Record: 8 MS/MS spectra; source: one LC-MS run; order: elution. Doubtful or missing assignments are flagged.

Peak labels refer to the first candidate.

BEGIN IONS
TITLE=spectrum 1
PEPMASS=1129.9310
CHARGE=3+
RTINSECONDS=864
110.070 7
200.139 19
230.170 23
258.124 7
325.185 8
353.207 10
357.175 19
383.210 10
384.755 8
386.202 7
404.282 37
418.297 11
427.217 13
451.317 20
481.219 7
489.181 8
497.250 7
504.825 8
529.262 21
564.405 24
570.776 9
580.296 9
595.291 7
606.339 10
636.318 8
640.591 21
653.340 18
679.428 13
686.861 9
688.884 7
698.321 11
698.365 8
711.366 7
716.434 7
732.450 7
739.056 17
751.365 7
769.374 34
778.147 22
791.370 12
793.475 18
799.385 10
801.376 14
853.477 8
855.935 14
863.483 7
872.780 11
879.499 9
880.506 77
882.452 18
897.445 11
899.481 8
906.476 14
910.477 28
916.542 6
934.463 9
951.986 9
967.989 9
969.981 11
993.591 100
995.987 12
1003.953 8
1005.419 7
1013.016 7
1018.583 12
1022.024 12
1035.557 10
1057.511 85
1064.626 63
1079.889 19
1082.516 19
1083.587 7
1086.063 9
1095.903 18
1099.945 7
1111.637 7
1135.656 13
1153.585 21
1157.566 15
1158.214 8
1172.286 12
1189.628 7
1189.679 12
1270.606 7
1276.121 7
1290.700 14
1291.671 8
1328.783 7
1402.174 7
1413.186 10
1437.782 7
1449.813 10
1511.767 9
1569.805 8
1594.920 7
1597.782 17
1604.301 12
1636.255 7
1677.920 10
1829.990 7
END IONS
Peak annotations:
451.317: y1 +K(tmtpro)
564.405: y2 +L
679.428: y3 +D
793.475: y4 +N
880.506: y5 +S
993.591: y6 +I
1064.626: y7 +A
1135.656: y8 +A
1449.813: y11 +SQV
1677.920: y13 +DL
653.340: b4
910.477: b7 +GSL
1057.511: b8 +M(ox)
1597.782: b13
863.483: y5-NH3
357.175: int LEN
386.202: int SQVA
427.217: int PSLE
Putative IDs:
1) (tmtpro)-SSSSGSLM(ox)PSLENLDLSQVAAISNDLK(tmtpro) | confident, 99%
Calculated mass: 3386.7736 Da; Precursor mass error: -0.7 ppm; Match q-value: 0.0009; Source protein: Neurofilament light polypeptide (NEFL, P07196); Location: 58-84; Precursor neutral mass: 3386.771 Da

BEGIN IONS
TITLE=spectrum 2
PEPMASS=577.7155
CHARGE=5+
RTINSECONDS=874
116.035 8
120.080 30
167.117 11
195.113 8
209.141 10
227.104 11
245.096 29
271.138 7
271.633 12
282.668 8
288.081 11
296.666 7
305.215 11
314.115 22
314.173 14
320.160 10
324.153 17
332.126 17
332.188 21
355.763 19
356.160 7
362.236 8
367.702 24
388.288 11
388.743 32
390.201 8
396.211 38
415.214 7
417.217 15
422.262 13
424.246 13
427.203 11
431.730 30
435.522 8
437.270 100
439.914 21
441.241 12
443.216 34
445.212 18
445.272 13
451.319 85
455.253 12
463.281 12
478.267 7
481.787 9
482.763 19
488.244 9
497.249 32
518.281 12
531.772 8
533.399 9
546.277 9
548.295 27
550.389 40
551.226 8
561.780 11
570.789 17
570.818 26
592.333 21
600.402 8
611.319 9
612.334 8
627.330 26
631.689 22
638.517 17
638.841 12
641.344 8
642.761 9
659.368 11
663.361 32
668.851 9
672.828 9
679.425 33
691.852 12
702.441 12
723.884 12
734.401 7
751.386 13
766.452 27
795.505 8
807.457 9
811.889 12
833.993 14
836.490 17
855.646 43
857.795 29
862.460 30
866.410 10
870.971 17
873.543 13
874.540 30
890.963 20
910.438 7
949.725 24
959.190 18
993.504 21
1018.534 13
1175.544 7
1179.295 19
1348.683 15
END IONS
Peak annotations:
451.319: y1 +K(tmtpro)
550.389: y2 +V
679.425: y3 +E
388.743: y4²⁺ +P
873.543: y5 +P
437.270: y5²⁺
659.368: y9²⁺
362.236: b1 +(tmtpro)-G
463.281: b2 +T
592.333: b3 +E
663.361: b4 +A
734.401: b5 +A
862.460: b7 +GA
993.504: b8 +M
807.457: y12-NH3²⁺
445.272: b2-H2O
271.138: int AAGA
314.115: int PM(ox)S-H2O
314.173: int LEA
324.153: int PPE
332.126: int PM(ox)S
390.201: int FLE
445.212: int IPM(ox)S
120.080: immonium F
305.215: intact tag
874.540: y5+i
Putative IDs:
1) (tmtpro)-GTEAAGAMFLEAIPM(ox)SIPPEVK(tmtpro) picked at isotope +1 | probable, 85%
2) (tmtpro)-GTEAAGAMFLEAIP(ox)MSIPPEVK(tmtpro) picked at isotope +1 | unlikely, 10%
Localization is not certain.
Calculated mass: 2882.5419 Da; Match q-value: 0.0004; Source protein: Alpha-1-antitrypsin (SERPINA1, P01009); Location: 368-389; Precursor neutral mass: 2883.541 Da (M+1 peak)

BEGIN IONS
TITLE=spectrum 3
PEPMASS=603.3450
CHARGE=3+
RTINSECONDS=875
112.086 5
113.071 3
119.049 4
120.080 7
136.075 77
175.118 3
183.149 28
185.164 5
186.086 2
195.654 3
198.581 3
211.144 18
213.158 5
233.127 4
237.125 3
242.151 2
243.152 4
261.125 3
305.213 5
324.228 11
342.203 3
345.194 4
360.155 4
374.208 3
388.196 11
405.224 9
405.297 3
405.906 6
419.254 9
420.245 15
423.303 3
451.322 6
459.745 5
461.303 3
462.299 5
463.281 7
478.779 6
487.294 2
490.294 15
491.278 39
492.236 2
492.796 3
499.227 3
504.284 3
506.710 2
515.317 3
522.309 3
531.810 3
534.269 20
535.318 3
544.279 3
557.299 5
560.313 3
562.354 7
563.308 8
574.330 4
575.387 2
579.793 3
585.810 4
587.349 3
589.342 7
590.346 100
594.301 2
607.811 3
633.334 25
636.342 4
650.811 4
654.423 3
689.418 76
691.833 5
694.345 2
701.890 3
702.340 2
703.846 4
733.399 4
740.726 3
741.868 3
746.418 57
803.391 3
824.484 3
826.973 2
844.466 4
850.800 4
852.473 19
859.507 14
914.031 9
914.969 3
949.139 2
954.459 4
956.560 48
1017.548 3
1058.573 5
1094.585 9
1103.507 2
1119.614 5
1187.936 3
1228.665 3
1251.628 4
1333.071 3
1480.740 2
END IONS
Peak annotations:
175.118: y1 +R
405.224: y3 +FT(-h2o)
534.269: y4 +E
633.334: y5 +V
746.418: y6 +L
859.507: y7 +I
956.560: y8 +P
478.779: y8²⁺
1119.614: y9 +Y
560.313: y9²⁺
420.245: b1 +(tmtpro)-D
491.278: b2 +A
590.346: b3 +V
689.418: b4 +V
852.473: b5 +Y
388.196: y3-NH3
463.281: a2
562.354: a3
824.484: a5
183.149: int PI-CO
185.164: int LV-CO
211.144: int PI
213.158: int LV
233.127: int YP-CO
261.125: int YP
324.228: int PIL
342.203: int LVE
360.155: int EFT(-h2o)
374.208: int YPI
487.294: int YPIL
112.086: immonium R-NH3
120.080: immonium F
136.075: immonium Y
305.213: intact tag
Putative IDs:
1) (tmtpro)-DAVVYPILVEFT(-h2o)R | probable, 85%
Calculated mass: 1807.0205 Da; Precursor mass error: -4.0 ppm; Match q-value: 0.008; Source protein: Hypoxia up-regulated protein 1 (HYOU1, Q9Y4L1); Location: 439-451; Precursor neutral mass: 1807.013 Da

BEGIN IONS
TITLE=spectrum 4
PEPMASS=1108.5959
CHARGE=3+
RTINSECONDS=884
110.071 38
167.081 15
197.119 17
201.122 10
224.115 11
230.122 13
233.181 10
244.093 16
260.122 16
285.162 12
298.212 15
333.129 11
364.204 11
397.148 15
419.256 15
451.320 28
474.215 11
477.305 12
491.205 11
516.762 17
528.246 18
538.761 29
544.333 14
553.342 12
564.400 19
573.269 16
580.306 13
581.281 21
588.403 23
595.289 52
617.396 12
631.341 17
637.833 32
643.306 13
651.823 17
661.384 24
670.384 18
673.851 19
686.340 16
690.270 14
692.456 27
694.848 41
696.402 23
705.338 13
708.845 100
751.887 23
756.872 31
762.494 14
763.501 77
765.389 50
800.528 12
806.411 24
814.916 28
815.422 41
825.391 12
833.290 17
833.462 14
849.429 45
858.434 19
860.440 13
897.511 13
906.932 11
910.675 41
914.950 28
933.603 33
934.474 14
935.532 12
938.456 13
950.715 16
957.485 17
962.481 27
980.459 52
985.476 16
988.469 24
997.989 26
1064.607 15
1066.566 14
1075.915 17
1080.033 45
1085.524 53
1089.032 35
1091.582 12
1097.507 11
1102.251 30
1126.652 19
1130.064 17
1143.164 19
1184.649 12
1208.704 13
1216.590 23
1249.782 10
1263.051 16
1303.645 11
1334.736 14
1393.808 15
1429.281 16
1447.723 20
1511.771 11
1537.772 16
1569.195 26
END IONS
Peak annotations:
451.320: y1 +K(tmtpro)
564.400: y2 +L
692.456: y4 +GA
763.501: y5 +A
933.603: y7 +AV
938.456: b5
595.289: b7²⁺ +HN
651.823: b8²⁺ +I
708.845: b9²⁺ +N
765.389: b10²⁺ +L
814.916: b11²⁺ +V
858.434: b12²⁺ +S
988.469: b14²⁺ +ME
806.411: b4-NH3
643.306: b8-NH3²⁺
1511.771: b10-H2O
756.872: b10-NH3²⁺
849.429: b12-H2O²⁺
914.950: b13-H2O²⁺
1080.033: b16-NH3²⁺
1102.251: precursor-NH3³⁺
110.071: immonium H
815.422: b11²⁺+i
Putative IDs:
1) (tmtpro)-QFDQDHNINLVSMEVTVNAVAGALK(tmtpro) picked at isotope +2 | confident, 98%
Calculated mass: 3320.7684 Da; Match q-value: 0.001; Source protein: Rho GTPase-activating protein 5 (ARHGAP5, Q13017); Location: 1311-1335; Precursor neutral mass: 3322.766 Da (M+2 peak)

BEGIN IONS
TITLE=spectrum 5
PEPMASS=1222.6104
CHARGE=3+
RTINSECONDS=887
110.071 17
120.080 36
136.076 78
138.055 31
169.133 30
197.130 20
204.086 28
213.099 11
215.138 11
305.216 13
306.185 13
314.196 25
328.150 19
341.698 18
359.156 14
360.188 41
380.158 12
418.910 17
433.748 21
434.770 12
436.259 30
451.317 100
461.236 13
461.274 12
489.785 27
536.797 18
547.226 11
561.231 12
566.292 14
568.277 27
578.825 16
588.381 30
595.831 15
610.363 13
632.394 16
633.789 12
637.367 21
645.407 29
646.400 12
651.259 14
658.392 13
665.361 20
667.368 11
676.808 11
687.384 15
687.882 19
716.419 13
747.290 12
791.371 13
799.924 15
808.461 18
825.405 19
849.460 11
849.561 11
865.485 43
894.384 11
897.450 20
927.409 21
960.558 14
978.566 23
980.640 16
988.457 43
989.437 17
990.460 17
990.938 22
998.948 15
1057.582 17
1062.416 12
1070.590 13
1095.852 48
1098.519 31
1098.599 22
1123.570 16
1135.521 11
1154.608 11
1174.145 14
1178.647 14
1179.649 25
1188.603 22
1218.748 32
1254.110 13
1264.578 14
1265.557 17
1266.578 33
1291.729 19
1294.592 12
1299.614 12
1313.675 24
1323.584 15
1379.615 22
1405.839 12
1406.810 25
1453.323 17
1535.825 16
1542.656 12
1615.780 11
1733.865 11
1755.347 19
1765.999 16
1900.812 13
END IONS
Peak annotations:
451.317: y1 +K(tmtpro)
588.381: y2 +H
645.407: y3 +G
808.461: y4 +Y
865.485: y5 +G
978.566: y6 +L
489.785: y6²⁺
1178.647: y8 +AE
1291.729: y9 +L
436.259: b1 +(tmtpro)-M
665.361: b3 +TQ
825.405: b4 +C(cam)
988.457: b5 +Y
1135.521: b6 +F
1264.578: b7 +E
637.367: a3
328.150: int ETP
359.156: int QET
461.236: int TPVY
461.274: int YLLA
110.071: immonium H
120.080: immonium F
136.076: immonium Y
305.216: intact tag
1179.649: y8+i
Putative IDs:
1) (tmtpro)-MTQC(cam)YFEGGYQETPVYLLAELGYGHK(tmtpro) picked at isotope +3 | confident, 99%
Calculated mass: 3661.8082 Da; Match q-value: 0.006; Source protein: 5-oxoprolinase (OPLAH, O14841); Location: 662-687; Precursor neutral mass: 3664.809 Da (M+3 peak)

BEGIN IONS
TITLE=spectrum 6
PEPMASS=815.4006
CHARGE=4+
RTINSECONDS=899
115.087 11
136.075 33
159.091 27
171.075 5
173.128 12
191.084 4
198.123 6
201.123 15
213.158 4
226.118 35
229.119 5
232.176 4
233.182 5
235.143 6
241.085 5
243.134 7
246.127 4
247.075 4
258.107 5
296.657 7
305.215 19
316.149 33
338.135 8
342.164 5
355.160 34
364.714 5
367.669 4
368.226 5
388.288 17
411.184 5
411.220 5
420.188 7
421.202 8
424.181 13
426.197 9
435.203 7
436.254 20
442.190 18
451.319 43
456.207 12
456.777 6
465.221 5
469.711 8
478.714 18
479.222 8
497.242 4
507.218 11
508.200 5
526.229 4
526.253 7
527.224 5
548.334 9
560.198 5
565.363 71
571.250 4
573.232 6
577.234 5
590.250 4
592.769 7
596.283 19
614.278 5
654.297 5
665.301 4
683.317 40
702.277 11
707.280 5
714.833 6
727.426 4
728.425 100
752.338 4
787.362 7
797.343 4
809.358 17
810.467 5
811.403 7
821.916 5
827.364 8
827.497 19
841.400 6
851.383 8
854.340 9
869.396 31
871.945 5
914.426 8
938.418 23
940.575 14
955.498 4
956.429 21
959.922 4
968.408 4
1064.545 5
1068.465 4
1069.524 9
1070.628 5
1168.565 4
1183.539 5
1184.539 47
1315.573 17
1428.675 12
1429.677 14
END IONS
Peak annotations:
451.319: y1 +K(tmtpro)
565.363: y2 +N
728.425: y3 +Y
364.714: y3²⁺
827.497: y4 +V
940.575: y5 +L
871.945: y12²⁺
436.254: b1 +(tmtpro)-M
596.283: b2 +C(cam)
683.317: b3 +S
869.396: b4 +W
956.429: b5 +S
1069.524: b6 +L
1184.539: b7 +D
1315.573: b8 +M
1428.675: b9 +L
548.334: y2-NH3
810.467: y4-NH3
665.301: b3-H2O
851.383: b4-H2O
938.418: b5-H2O
841.400: a4
173.128: int SL-CO
198.123: int PQ-CO
201.123: int SL
213.158: int LV
226.118: int PQ
229.119: int LD
243.134: int EL
247.075: int DM
258.107: int QE
316.149: int SLD
355.160: int PQE
442.190: int PQES
456.207: int TPQE
573.232: int PQESM
702.277: int PQESME
136.075: immonium Y
159.091: immonium W
305.215: intact tag
1429.677: b9+i
Putative IDs:
1) (tmtpro)-MC(cam)SWSLDMLSTPQESMELVYNK(tmtpro) picked at isotope +1 | confident, 99%
Calculated mass: 3256.5774 Da; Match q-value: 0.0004; Source protein: Cytoplasmic dynein 1 intermediate chain 1 (DYNC1I1, O14576); Location: 415-436; Precursor neutral mass: 3257.573 Da (M+1 peak)

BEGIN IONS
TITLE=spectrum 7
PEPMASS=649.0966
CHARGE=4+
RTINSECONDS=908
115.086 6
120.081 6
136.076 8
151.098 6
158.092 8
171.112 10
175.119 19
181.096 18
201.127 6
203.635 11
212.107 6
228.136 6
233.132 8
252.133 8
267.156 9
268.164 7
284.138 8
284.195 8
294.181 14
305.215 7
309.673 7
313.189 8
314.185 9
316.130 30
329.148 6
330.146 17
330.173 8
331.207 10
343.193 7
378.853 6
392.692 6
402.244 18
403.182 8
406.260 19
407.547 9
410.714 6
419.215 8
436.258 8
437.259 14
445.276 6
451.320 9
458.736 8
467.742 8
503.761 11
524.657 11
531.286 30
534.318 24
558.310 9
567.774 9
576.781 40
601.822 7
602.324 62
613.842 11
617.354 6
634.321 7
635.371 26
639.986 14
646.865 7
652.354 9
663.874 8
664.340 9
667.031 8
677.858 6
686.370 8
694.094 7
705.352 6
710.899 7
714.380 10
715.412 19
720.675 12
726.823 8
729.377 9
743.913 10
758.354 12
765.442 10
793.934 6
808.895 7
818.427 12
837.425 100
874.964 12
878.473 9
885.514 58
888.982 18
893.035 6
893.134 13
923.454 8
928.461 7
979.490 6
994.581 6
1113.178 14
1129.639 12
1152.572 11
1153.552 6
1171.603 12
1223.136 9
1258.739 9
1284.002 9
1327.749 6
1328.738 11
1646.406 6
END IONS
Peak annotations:
175.119: y1 +R
331.207: y3 +GV
402.244: y4 +A
531.286: y5 +E
602.324: y6 +A
715.412: y7 +L
885.514: y9 +GL
1129.639: y11 +MI
1327.749: y13 +PT
878.473: y17²⁺
979.490: y19²⁺ +SD
406.260: b1 +(tmtpro)-T
534.318: b2 +Q
635.371: b3 +T
837.425: b5 +SD
158.092: y1-NH3
314.185: y3-NH3
617.354: b3-H2O
284.195: int IGL
316.130: int PAM(ox)
330.146: int PTM
305.215: intact tag
Putative IDs:
1) (tmtpro)-TQTSDPAM(ox)LPTMIGLLAEAGVR picked at isotope +1 | probable, 95%
Calculated mass: 2591.3624 Da; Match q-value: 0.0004; Source protein: D-3-phosphoglycerate dehydrogenase (PHGDH, O43175); Location: 470-491; Precursor neutral mass: 2592.357 Da (M+1 peak)

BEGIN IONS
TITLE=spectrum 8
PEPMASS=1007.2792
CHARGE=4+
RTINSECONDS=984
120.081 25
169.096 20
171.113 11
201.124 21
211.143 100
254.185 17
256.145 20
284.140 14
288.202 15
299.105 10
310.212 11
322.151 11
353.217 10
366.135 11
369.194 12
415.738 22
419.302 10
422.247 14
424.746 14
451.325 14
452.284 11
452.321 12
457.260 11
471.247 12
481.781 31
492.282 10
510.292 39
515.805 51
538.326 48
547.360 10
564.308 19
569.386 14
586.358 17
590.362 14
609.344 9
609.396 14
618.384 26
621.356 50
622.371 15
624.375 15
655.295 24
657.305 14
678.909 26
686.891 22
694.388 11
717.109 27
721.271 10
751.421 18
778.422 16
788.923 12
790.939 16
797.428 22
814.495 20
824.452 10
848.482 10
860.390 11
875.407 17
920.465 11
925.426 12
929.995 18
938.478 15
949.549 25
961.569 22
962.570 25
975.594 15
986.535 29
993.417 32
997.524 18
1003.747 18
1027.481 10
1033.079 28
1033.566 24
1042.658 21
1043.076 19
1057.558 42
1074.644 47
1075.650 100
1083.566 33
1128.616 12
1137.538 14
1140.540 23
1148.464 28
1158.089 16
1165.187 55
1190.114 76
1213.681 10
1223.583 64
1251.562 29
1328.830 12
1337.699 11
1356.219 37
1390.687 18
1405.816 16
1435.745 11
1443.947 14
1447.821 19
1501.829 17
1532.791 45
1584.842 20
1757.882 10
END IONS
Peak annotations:
288.202: y2 +LR
1223.583: y11
1435.745: y13 +IV
1532.791: y14 +P
618.384: b3 +(tmtpro)-ELA
564.308: b7²⁺
797.428: b11-NH3²⁺
1584.842: b26-H2O²⁺
120.081: immonium F
Putative IDs:
1) (tmtpro)-ELAPQFHIPWSIPLEAEDIPIVPTTSGTMMELR picked at isotope +3 | possible, 50%
Precursor neutral mass: 4025.088 Da (M+3 peak)

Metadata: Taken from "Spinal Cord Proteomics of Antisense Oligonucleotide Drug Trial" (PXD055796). Taxonomy: Homo sapiens. Conditions of this sample: run type: fraction series; material: spinal cord tissue; extract: high-pH reversed-phase peptide fraction; fraction: 05. Protein digestion was performed with trypsin. Fragment spectra were generated by HCD and measured on Orbitrap Astral.